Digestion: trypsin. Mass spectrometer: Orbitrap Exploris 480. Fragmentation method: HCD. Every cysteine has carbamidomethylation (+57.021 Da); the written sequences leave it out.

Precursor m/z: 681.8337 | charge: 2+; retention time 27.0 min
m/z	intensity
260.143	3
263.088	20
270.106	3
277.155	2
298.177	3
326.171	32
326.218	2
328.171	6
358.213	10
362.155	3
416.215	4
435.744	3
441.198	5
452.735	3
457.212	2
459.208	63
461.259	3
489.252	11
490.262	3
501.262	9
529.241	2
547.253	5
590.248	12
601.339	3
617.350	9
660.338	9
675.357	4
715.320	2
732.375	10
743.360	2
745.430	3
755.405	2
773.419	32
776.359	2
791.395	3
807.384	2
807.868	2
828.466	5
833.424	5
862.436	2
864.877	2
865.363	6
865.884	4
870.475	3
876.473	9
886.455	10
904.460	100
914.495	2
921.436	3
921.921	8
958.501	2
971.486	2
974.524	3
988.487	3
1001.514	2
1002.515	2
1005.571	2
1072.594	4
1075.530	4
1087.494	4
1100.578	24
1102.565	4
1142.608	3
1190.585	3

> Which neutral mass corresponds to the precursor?
The neutral mass is 1361.653 Da, from (m/z − 1.00728) × 2.

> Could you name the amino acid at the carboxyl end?
Aspartate, symbol D.

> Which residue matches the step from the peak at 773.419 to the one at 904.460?
Here the gap is 131.041, a match for methionine (M) with its residue mass of 131.040.

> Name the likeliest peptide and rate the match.
ATDKPFLMPVED (99%)

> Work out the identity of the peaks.
904.460 [b8], 459.208 [y4], 326.171 [PVE internal], 773.419 [b7], 1100.578 [b10], 263.088 [y2], 590.248 [y5], 489.252 [PFLM internal], 886.455 [b8-H2O], 358.213 [PFL internal], 660.338 [b6], 501.262 [b9++], 328.171 [MPV internal], 441.198 [y4-H2O], 416.215 [b4], 452.735 [b8++], 745.430 [a7], 1190.585 [y10], 270.106 [b3-H2O], 362.155 [y3], 1002.515 [b9 M+1], 457.212 [MPVE internal], 1001.514 [b9], 755.405 [b7-H2O]

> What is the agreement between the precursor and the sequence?
Using the theoretical m/z of 681.8341, one obtains an error of -0.6 ppm.

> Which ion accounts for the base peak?
At m/z 904.460: b8, corresponding to the first 8 residues (ATDKPFLM), charge 1+.